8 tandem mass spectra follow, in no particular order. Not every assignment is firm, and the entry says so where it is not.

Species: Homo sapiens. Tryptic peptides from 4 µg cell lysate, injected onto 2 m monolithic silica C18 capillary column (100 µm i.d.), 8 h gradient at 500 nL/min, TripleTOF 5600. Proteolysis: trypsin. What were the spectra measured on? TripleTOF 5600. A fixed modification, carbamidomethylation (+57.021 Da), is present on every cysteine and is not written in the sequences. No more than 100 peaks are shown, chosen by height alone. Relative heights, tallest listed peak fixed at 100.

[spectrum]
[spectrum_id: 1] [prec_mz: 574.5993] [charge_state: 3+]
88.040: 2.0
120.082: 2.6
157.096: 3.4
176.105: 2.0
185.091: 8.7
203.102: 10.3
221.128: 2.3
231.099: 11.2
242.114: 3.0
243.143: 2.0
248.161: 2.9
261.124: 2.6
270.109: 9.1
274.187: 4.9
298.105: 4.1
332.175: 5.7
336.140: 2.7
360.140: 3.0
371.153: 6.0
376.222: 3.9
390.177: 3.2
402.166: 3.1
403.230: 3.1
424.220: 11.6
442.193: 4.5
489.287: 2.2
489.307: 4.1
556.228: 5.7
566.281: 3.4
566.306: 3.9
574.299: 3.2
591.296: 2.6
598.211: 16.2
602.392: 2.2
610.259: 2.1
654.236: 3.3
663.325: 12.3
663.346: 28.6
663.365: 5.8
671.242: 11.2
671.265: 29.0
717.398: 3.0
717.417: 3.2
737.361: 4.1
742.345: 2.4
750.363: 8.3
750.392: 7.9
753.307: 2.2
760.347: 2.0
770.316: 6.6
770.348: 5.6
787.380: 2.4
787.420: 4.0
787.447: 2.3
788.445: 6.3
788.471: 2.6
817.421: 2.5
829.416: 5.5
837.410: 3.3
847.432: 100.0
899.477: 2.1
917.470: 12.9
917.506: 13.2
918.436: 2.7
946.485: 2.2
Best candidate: no reliable match

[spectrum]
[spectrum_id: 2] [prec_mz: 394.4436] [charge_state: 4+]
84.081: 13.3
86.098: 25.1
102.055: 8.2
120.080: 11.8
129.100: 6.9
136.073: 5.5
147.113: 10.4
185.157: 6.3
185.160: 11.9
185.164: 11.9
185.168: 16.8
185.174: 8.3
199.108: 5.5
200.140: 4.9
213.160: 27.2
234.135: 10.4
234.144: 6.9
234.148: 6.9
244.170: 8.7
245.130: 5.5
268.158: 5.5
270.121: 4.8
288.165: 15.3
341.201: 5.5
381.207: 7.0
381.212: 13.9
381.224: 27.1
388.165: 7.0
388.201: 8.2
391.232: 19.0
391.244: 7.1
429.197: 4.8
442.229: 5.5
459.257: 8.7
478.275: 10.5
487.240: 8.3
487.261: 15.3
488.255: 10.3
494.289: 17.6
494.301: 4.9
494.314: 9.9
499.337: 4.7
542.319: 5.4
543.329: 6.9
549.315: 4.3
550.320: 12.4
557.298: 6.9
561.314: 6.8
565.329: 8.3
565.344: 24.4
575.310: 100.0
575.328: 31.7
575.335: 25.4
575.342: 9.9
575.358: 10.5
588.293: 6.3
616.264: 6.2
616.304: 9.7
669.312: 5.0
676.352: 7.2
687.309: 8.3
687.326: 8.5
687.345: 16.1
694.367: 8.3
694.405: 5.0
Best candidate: no confident match

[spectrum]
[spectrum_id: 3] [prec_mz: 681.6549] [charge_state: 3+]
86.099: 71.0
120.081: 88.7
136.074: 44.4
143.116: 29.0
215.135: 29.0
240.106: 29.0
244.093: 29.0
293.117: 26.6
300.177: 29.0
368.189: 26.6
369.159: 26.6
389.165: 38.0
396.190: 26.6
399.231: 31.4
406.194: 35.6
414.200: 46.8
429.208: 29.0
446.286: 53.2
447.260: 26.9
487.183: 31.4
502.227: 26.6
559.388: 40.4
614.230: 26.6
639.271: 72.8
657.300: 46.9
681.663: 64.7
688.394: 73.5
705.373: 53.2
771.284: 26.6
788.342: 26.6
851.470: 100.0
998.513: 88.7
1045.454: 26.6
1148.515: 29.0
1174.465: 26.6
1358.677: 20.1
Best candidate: ENGIQDMEQFYELWLK (80%)
Annotation: 86.099 imm(L/I); 120.081 imm(F); 136.074 imm(Y); 244.093 b2+; 396.190 b4-H2O+; 406.194 int(YEL); 414.200 b4+; 639.271 b6-H2O+; 688.394 y5+; 771.284 b7-NH3+; 851.470 y6+; 1174.465 b10-H2O+

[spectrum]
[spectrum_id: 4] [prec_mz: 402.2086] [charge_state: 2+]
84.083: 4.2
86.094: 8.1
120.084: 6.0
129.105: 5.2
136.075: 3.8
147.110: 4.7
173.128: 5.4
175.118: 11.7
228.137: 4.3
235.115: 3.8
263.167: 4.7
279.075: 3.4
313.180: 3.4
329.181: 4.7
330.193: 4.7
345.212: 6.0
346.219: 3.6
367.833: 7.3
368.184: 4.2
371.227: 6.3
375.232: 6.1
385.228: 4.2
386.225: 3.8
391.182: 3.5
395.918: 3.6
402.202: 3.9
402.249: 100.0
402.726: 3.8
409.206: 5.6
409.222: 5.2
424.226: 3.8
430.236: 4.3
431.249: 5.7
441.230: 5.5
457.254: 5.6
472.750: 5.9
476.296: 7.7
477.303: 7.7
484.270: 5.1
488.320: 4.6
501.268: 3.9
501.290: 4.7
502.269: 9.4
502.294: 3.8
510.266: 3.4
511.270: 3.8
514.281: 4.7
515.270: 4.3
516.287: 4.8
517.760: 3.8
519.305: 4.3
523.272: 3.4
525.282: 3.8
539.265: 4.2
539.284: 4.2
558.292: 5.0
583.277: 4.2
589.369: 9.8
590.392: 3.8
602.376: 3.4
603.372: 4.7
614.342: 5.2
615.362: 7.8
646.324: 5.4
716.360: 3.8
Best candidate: unidentified

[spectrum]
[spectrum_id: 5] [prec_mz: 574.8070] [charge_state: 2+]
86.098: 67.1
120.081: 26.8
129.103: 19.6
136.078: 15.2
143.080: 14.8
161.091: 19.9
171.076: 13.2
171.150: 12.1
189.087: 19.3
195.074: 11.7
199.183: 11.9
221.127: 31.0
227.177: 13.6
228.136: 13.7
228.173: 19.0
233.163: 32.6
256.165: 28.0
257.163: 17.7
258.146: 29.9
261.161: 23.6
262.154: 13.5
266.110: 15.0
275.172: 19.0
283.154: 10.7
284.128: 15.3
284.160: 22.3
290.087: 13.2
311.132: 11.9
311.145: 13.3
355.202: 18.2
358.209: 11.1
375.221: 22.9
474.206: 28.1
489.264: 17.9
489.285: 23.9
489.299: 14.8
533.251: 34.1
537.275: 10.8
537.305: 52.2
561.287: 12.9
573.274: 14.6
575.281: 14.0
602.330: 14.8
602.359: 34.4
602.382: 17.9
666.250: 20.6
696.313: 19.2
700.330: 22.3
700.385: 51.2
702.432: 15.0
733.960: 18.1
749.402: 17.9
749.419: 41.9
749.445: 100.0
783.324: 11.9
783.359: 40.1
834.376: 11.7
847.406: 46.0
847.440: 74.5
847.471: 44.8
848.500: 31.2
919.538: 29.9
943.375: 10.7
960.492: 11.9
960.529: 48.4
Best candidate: STIFYYVQK (65%)
Annotation: 86.098 imm(L/I); 120.081 imm(F); 129.103 y1-H2O+; 136.078 imm(Y); 161.091 a2+; 171.076 b2-H2O+; 189.087 b2+; 257.163 y2-H2O+; 258.146 y2-NH3+; 275.172 y2+; 284.160 b3-H2O+; 474.206 int(FYY); 537.305 y4+; 573.274 int(FYYV); 847.440 y6+; 960.529 y7+

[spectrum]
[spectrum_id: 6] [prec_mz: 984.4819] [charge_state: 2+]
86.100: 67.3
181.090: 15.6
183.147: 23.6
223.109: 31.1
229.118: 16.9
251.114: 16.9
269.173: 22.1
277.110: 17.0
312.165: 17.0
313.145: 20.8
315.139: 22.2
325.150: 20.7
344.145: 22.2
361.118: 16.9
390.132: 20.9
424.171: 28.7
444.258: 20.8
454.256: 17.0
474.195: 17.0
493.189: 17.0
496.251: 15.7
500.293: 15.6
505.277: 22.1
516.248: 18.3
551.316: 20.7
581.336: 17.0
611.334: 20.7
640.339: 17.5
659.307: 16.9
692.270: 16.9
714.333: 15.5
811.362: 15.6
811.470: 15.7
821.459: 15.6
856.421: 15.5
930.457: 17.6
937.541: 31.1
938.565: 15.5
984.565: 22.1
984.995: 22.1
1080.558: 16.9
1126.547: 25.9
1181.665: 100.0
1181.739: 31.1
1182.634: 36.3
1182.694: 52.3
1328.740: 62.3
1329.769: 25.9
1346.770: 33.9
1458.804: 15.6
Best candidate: SYMEEFPFPYYIILR (60%)
Annotation: 223.109 a2+; 937.541 y7+; 1181.665 y9+; 1328.740 y10+

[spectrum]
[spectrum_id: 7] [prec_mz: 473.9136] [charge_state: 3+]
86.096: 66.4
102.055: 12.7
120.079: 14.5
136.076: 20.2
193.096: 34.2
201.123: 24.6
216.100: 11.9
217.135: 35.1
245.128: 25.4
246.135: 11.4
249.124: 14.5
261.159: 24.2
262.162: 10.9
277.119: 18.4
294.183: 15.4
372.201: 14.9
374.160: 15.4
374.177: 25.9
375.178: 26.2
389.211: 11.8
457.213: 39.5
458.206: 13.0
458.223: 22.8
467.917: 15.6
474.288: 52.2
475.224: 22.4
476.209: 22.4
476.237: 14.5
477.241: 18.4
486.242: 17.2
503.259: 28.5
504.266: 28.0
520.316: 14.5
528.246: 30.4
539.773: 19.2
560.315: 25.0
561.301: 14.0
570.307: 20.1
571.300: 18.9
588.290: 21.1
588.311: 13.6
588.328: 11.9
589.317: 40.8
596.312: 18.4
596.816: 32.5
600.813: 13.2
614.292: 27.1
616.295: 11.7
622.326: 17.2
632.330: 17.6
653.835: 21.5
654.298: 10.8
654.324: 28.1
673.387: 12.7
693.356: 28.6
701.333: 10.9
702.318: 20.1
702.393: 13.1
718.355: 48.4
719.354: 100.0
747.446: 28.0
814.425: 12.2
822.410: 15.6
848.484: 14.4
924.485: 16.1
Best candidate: no peptide assigned

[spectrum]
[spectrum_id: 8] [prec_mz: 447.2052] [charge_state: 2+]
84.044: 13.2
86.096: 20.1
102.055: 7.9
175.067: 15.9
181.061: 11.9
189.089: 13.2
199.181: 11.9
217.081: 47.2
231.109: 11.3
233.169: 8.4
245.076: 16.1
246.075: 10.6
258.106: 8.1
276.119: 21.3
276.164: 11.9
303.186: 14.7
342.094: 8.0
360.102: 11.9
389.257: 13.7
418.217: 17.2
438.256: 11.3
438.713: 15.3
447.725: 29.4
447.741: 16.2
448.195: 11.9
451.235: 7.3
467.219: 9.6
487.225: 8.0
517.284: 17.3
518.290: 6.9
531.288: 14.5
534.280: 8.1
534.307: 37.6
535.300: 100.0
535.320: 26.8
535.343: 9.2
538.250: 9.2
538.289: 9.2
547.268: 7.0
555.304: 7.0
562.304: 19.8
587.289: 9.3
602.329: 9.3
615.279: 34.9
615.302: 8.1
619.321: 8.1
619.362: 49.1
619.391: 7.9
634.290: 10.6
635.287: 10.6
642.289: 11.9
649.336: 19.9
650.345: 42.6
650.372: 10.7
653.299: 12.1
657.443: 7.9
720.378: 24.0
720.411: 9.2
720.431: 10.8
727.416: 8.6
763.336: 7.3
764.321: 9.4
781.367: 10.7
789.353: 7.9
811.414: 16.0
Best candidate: unknown